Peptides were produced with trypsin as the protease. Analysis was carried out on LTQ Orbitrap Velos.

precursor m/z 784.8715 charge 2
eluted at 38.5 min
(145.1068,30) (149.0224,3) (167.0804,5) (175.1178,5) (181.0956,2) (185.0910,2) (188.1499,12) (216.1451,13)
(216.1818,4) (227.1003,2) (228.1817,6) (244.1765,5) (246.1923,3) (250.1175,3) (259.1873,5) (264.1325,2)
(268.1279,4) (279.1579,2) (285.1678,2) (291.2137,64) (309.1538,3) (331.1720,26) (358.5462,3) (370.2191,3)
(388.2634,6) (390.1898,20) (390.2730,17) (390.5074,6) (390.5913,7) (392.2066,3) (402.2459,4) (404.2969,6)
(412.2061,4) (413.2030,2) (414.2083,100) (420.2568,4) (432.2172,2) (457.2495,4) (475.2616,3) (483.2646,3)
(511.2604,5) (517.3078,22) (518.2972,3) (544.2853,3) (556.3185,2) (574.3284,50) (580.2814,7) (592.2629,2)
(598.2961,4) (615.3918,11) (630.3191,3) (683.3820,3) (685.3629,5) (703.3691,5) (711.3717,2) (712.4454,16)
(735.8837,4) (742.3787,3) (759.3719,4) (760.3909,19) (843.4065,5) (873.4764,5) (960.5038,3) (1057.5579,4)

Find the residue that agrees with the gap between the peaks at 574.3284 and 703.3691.
Subtraction gives 129.0407, which matches the residue mass of glutamate (E) (129.0426).

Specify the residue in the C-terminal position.
The residue is lysine (K).

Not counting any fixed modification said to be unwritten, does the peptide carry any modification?
Yes. Modification entry: an iTRAQ 4-plex tag on the N-terminus, phosphorylation on T3 and an iTRAQ 4-plex tag on K12.

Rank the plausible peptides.
[iTRAQ4plex]-ADT[Phospho]PSLGEGPEK[iTRAQ4plex]
ID confidence: 90%

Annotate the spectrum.
- intact tag, 145.1068
- PS-H2O internal, 167.0804
- PS internal, 185.0910
- a1, 188.1499
- b1, 216.1451
- PE internal, 227.1003
- y1, 291.2137
- b2, 331.1720
- y2-H2O, 402.2459
- b3-H3PO4, 414.2083
- y2, 420.2568
- b4-H3PO4, 511.2604
- y3, 517.3078
- y4-H2O, 556.3185
- y4, 574.3284
- b5-H3PO4, 598.2961
- y5-H2O, 685.3629
- y5, 703.3691
- b6-H3PO4, 711.3717
- prec-H3PO4++, 735.8837
- y6-H2O, 742.3787
- y6, 760.3909
- y7, 873.4764
- y8, 960.5038
- y9, 1057.5579

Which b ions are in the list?
b1 and b2.

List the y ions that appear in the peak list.
y1, y2, y3, y4, y5, y6, y7, y8 and y9.